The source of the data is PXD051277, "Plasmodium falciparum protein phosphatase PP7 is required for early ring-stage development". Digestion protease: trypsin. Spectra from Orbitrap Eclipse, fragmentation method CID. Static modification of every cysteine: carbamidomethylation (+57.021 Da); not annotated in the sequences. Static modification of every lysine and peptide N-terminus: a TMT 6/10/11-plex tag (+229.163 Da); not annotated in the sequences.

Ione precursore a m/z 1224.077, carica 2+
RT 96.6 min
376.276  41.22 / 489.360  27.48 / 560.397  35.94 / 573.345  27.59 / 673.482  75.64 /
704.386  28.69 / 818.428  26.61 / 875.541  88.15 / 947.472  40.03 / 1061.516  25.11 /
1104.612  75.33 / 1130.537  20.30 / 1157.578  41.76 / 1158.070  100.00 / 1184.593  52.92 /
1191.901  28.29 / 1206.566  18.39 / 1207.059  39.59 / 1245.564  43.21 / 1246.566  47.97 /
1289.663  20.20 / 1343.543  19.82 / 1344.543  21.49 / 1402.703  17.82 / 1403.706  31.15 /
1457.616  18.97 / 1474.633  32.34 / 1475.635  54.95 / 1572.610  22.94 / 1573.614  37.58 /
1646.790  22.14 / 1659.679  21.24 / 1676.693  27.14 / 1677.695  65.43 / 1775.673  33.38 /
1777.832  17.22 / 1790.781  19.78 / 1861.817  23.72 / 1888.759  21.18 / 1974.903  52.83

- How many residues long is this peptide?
  17 residues long.

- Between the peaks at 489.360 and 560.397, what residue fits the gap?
  The gap is 71.037, which matches alanine (A), residue mass 71.037.

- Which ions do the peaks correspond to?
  {"376.276": "y1 +K", "489.360": "y2 +I", "560.397": "y3 +A", "673.482": "y4 +I", "875.541": "y6 +SD", "1104.612": "y8 +ND", "573.345": "b3 +ETL", "704.386": "b4 +M", "818.428": "b5 +N", "947.472": "b6 +E", "1061.516": "b7 +N", "1343.543": "b9 +S[+79.9663]D", "1572.610": "b11 +ND", "1402.703": "y11-98", "1130.537": "b8-98", "1245.564": "b9-98", "1474.633": "b11-98", "1676.693": "b13-98", "1246.566": "b9-98+i", "1344.543": "b9+i", "1475.635": "b11-98+i", "1573.614": "b11+i"}

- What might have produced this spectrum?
  - ETLMNENS[+79.9663]DNDSDIAIK - 99%

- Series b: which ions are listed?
  b3, b4, b5, b6, b7, b9 and b11.

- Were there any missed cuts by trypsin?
  None present.

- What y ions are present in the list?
  y1, y2, y3, y4, y6 and y8.